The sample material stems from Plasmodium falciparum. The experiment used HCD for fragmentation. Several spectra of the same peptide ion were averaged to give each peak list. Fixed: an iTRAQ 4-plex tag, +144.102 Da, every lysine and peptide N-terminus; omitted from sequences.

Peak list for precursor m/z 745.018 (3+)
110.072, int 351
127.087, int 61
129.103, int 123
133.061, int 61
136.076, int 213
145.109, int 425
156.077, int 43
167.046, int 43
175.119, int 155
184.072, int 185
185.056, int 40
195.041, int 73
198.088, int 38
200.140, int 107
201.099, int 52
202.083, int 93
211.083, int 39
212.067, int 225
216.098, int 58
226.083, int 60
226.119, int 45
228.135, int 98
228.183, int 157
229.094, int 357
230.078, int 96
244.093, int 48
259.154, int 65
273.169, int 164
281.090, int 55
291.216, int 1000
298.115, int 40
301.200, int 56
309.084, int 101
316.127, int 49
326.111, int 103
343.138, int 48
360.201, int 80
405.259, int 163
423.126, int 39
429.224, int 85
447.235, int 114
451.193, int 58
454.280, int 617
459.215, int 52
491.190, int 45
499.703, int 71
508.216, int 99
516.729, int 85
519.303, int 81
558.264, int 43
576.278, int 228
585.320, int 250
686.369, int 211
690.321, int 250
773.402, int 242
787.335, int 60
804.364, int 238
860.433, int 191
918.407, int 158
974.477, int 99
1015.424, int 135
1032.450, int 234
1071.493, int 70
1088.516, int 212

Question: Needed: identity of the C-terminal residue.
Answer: Residue: lysine (K).

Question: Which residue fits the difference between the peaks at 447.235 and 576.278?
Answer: Difference 129.043, in line with glutamate (E) (residue mass 129.043).

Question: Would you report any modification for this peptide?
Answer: None.

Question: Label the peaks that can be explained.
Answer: Imm-Y (136.076); tag ion (145.109); NS-H2O internal (184.072); NI-CO internal (200.140); NN-CO internal (201.099); NS internal (202.083); EN-CO internal (216.098); EN-H2O internal (226.083); NI internal (228.135); NN internal (229.094); EN internal (244.093); b1 (273.169); y1 (291.216); NNS-H2O internal (298.115); NNS internal (316.127); NNN internal (343.138); b2 (360.201); b3-H2O (429.224); b3 (447.235); y2 (454.280); b4-H2O (558.264); b4 (576.278); y3 (585.320); y4 (686.369); b5 (690.321); y5 (773.402); b6-NH3 (787.335); b6 (804.364); y6 (860.433); b7 (918.407); y7 (974.477); b8-NH3 (1015.424); b8 (1032.450); y8-NH3 (1071.493); y8 (1088.516)

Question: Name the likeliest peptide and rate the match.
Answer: QSSENNNNINNSSTMYK, probability 99%

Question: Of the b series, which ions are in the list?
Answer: b1, b2, b3, b4, b5, b6, b7 and b8.